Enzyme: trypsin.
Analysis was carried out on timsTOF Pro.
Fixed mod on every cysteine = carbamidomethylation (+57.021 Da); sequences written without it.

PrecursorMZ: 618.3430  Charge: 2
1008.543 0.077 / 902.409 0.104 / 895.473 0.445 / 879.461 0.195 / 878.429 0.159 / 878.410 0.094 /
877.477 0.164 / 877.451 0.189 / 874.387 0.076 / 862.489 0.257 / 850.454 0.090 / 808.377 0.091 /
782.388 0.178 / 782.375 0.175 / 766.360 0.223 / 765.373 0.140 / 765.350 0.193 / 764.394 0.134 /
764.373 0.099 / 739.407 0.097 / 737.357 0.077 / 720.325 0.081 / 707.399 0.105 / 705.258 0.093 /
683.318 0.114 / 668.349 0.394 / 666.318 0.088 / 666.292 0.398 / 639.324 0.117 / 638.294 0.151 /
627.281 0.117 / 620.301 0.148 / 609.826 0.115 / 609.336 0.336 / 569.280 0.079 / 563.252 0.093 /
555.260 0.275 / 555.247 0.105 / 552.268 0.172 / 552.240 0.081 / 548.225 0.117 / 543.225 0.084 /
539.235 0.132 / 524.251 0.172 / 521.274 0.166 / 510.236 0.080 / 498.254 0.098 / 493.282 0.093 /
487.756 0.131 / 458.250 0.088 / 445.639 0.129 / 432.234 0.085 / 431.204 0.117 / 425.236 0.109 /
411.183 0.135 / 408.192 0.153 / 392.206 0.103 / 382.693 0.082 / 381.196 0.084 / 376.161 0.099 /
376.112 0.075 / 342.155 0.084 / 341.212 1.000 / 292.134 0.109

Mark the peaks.
- y3, 341.212
- y9, 1008.543
- b5, 569.280
- b6, 683.318
- b7, 782.388
- b8, 895.473
- b5-NH3, 552.240
- b6-NH3, 666.292
- b7-H2O, 764.394
- b7-NH3, 765.373
- b7-H2O^2+, 382.693
- b8-H2O, 877.477
- b8-NH3, 878.429
- b9-H2O^2+, 487.756
- precursor-H2O^2+, 609.336
- precursor-NH3^2+, 609.826
- int. FGH, 342.155
- int. GHNV, 408.192

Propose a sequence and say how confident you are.
  QVFGHNVIPPK [99%]

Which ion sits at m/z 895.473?
The peak at m/z 895.473 is b8: the first 8 residues (QVFGHNVI), charge 1+.